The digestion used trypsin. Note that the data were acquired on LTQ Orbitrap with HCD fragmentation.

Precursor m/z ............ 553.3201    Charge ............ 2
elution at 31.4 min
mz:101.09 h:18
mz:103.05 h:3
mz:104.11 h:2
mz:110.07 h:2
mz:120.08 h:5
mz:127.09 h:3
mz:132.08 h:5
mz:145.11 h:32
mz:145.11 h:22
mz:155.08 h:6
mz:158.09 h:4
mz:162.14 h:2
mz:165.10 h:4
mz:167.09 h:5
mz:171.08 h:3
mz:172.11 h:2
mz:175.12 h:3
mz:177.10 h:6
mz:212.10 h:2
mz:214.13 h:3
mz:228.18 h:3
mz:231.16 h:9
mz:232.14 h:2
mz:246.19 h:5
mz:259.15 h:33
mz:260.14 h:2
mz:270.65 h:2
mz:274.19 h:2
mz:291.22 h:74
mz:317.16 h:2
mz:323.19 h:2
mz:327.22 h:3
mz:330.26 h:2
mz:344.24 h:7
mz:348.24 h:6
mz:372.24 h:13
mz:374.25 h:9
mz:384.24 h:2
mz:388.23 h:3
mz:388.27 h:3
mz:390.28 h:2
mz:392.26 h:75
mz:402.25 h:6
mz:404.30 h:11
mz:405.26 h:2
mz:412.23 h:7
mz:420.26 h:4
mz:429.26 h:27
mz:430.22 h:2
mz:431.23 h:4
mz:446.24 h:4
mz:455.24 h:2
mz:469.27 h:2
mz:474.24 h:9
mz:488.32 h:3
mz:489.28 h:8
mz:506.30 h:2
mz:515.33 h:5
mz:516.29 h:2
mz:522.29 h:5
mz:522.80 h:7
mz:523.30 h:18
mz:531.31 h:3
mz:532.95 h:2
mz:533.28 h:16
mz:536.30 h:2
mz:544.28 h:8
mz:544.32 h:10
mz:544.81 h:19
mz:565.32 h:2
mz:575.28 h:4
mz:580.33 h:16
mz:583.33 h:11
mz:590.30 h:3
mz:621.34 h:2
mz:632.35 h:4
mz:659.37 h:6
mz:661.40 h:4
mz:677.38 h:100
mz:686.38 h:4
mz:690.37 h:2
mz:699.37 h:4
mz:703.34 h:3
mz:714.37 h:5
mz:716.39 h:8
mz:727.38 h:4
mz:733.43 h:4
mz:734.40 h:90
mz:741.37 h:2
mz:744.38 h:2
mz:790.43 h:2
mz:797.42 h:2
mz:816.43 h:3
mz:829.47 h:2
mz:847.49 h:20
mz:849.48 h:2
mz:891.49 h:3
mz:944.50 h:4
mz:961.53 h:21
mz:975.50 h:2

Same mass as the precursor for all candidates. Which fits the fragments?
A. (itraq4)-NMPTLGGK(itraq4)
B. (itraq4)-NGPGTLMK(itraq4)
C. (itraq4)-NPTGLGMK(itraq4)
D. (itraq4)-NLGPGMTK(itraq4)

D ((itraq4)-NLGPGMTK(itraq4)). b and y ions that find a matching peak: 5 for A, 3 for B, 3 for C and 12 for D.

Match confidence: 0.99
Fragment ions:
  291.22 y1 +K(itraq4)
  392.26 y2 +T
  523.30 y3 +M
  580.33 y4 +G
  677.38 y5 +P
  734.40 y6 +G
  847.49 y7 +L
  259.15 b1 +(itraq4)-N
  372.24 b2 +L
  429.26 b3 +G
  583.33 b5 +PG
  714.37 b6 +M
  274.19 y1-NH3
  374.25 y2-H2O
  659.37 y5-H2O
  716.39 y6-H2O
  829.47 y7-H2O
  412.23 b3-NH3
  565.32 b5-H2O
  797.42 b7-H2O
  231.16 a1
  344.24 a2
  686.38 a6
  544.32 prec-H2O^2
  544.81 prec-NH3^2
  127.09 GP-CO internal
  155.08 GP internal
  212.10 GPG internal